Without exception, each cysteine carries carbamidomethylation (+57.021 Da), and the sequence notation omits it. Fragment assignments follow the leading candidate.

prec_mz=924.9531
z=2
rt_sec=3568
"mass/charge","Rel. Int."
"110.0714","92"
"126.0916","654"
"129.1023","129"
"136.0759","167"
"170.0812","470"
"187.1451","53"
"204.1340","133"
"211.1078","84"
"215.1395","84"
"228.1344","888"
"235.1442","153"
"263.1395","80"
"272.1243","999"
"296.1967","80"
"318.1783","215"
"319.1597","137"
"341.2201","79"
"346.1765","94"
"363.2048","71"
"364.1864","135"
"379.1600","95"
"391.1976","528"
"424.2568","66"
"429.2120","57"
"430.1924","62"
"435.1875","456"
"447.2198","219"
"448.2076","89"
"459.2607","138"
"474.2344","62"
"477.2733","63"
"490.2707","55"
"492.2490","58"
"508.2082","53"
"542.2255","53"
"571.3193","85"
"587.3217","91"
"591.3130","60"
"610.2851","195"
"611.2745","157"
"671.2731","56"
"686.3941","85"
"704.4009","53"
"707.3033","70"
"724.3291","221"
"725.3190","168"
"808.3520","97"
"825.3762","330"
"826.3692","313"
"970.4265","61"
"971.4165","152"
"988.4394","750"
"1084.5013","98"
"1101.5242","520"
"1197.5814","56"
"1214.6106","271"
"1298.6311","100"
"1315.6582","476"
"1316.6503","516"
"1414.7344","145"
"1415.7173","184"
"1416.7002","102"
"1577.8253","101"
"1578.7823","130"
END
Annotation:
204.1340 → y2
318.1783 → y3
447.2198 → y4
610.2851 → y5
724.3291 → y6
825.3762 → y7
988.4394 → y8
1101.5242 → y9
1214.6106 → y10
1315.6582 → y11
1414.7344 → y12
272.1243 → b2
435.1875 → b3
129.1023 → y1-H2O
429.2120 → y4-H2O
430.1924 → y4-NH3
707.3033 → y6-NH3
808.3520 → y7-NH3
970.4265 → y8-H2O
971.4165 → y8-NH3
1084.5013 → y9-NH3
1197.5814 → y10-NH3
1298.6311 → y11-NH3
187.1451 → internal TL-CO
215.1395 → internal TL
235.1442 → internal YV-CO
263.1395 → internal YV
346.1765 → internal YVT-H2O
364.1864 → internal YVT
379.1600 → internal YTN
477.2733 → internal YVTL
492.2490 → internal IYTN
508.2082 → internal TNYE
542.2255 → internal YTNY
136.0759 → imm. Y
1316.6503 → y11 13C
Best hit: GK[+86.0004]YVTLIYTNYENGK 99%
Precursor error: -1.4 ppm | Source protein: Glutathione S-transferase P 1 (Gstp1, P19157) | Protein's organism: Mus musculus | Observed mass: 1847.892 Da | Stretches of unproven order: G1-K2, G14-K15

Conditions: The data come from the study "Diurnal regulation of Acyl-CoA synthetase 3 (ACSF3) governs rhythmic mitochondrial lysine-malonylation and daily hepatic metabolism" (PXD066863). Source species: Mus musculus. Sample details: material: liver; genotype: Acsf3 knockdown (sh-Acsf3); time: 21 hour; extract: anti-malonyl-lysine antibody enrichment; spike-in: heavy SILAC liver reference mix. Digested with trypsin. Data were collected with HCD fragmentation on Orbitrap Exploris 480.